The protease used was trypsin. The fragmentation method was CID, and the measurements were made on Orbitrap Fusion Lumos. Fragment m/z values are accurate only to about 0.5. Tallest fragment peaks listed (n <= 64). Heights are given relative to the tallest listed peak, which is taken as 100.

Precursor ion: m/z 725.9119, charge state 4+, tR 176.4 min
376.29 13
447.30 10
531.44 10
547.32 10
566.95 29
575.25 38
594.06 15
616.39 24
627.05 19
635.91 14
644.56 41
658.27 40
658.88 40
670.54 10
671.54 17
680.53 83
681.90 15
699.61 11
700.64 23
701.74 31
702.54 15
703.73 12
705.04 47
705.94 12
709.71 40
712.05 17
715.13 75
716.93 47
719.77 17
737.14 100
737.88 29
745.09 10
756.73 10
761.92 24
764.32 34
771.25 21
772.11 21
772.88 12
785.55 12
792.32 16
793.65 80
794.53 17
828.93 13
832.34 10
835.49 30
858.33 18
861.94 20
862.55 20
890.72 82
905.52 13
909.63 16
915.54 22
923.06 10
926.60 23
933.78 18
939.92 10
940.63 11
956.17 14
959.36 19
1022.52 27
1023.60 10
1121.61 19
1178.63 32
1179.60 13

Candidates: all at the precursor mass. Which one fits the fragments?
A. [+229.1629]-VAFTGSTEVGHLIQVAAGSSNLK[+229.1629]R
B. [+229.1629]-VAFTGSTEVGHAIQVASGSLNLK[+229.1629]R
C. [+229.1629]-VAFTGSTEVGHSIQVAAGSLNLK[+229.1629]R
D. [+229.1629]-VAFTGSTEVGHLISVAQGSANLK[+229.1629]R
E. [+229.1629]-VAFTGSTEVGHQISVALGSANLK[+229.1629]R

(A)

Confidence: 99%
Assignments: {"y8^2": 531.44, "y9^2": 566.95, "y10^2": 616.39, "y11^2": 680.53, "y12^2": 737.14, "y13^2": 793.65, "y14^2": 861.94, "y14^3": 575.25, "y15^2": 890.72, "y16^2": 939.92, "y23^3": 858.33, "b3": 547.32, "b6": 792.32, "b8": 1022.52, "b9": 1121.61, "b10": 1178.63, "b11^2": 658.27, "b12^2": 715.13, "b14^2": 835.49, "b17^2": 956.17, "y6-H2O": 915.54, "b8 13C": 1023.60, "b10 13C": 1179.60}